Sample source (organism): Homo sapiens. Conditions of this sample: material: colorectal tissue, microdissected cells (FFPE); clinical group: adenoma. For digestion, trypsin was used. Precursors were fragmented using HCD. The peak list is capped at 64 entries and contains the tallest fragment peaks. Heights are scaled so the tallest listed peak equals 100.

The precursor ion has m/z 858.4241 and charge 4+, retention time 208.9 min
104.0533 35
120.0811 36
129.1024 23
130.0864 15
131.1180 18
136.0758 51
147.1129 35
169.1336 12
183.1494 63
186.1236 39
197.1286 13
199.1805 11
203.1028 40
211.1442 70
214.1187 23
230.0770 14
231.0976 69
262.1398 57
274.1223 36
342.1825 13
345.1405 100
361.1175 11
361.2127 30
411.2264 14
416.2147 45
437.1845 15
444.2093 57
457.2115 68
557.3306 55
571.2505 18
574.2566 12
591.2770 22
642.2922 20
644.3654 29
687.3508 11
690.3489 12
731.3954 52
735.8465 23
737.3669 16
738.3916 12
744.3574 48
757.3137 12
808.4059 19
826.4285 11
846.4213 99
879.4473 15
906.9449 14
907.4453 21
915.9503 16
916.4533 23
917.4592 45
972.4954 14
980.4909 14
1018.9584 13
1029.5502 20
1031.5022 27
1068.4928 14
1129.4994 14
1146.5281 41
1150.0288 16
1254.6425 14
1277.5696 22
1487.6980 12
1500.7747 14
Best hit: TENVFVDEPLIHATTYIPLMDNADSSPVVDK
ID confidence: confident, 99%
Modifications: none
Elemental formula: C152H236N36O52S
Theoretical neutral mass: 3429.6650 Da
Error: +0.7 ppm
Intensity explained: 84%
Organism: Homo sapiens
Order not shown by the fragments: T1-E2, D7-Y16, P18-L19, P27-V28
Peak assignments: 104.0533 (imm. M), 120.0811 (imm. F), 129.1024 (y1-H2O), 130.0864 (y1-NH3), 136.0758 (imm. Y), 147.1129 (y1), 169.1336 (int(PV-CO)), 183.1494 (int(PL-CO)), 186.1236 (int(NV-CO)), 197.1286 (int(PV)), 203.1028 (a2), 211.1442 (int(PL)), 214.1187 (int(NV)), 230.0770 (int(DN)), 231.0976 (b2), 262.1398 (y2), 342.1825 (int(PLM)), 345.1405 (b3), 361.1175 (int(MDN)), 361.2127 (y3), 411.2264 (int(PVVD)), 416.2147 (a4), 444.2093 (b4), 457.2115 (int(PLMD)), 557.3306 (y5), 574.2566 (b5-NH3), 591.2770 (b5), 642.2922 (int(PLMDNA)), 644.3654 (y6), 690.3489 (b6), 731.3954 (y7), 735.8465 (y14-NH3(2+)), 744.3574 (y14(2+)), 846.4213 (y8), 906.9449 (b16-H2O(2+)), 907.4453 (b16-NH3(2+)), 915.9503 (b16(2+)), 916.4533 (b16(2+) iso1), 917.4592 (y9), 972.4954 (b17(2+)), 1031.5022 (y10), 1129.4994 (y11-NH3), 1146.5281 (y11), 1277.5696 (y12), 1487.6980 (y14)